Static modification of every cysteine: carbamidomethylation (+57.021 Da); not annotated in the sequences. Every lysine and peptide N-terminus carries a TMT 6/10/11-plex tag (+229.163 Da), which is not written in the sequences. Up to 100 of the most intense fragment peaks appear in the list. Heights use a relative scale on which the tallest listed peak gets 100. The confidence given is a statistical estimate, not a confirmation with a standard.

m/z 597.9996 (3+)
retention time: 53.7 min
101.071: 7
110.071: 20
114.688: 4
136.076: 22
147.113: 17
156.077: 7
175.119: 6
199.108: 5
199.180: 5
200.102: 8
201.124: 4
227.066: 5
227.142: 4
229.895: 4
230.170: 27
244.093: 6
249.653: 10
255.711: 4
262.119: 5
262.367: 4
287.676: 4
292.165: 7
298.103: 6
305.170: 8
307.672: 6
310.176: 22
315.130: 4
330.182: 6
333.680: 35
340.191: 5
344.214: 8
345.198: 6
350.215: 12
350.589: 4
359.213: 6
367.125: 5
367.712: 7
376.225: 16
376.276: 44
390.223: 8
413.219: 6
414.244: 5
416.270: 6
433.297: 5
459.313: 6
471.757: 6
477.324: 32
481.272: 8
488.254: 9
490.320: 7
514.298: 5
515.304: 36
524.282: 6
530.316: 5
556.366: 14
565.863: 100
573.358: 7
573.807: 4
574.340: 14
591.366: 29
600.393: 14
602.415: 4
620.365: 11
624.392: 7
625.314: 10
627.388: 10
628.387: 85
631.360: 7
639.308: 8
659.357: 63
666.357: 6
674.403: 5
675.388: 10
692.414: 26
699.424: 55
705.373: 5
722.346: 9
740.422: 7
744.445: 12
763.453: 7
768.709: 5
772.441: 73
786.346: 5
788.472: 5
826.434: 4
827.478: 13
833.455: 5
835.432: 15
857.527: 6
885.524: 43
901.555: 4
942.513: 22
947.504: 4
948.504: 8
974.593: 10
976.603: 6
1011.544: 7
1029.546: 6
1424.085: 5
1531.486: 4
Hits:
- DLGLAQDSATNTK - 99%
Mods: only the fixed ones
Molecular formula: C70[13C]8H132N18[15N]2O27
Precursor mass error: -0.6 ppm
Share of listed intensity explained: 36%
Protein match: 3-hydroxyisobutyrate dehydrogenase (HIBADH, A0ABI7XB76)
Location: 285-297
Species: Felis catus
Precursor neutral mass: 1790.977 Da
Assignments: 101.071 Q immonium, 230.170 tag ion, 287.676 y3-NH3^2, 315.130 internal AQD, 345.198 b1, 376.276 y1, 459.313 y2-H2O, 477.324 y2, 515.304 b3, 573.358 y3-H2O, 573.807 y9-H2O^2, 574.340 y3-NH3, 591.366 y3, 600.393 a4, 628.387 b4, 674.403 y4-H2O, 675.388 y4-NH3, 692.414 y4, 699.424 b5, 763.453 y5, 827.478 b6, 833.455 y6-NH3, 942.513 b7, 947.504 y7-H2O, 1029.546 b8

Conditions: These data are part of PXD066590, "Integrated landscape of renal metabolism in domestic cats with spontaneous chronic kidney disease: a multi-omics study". This sample is of Felis catus origin. Conditions of this sample: material: kidney medulla. The peptides result from digestion with trypsin. Measured on Orbitrap Fusion Lumos.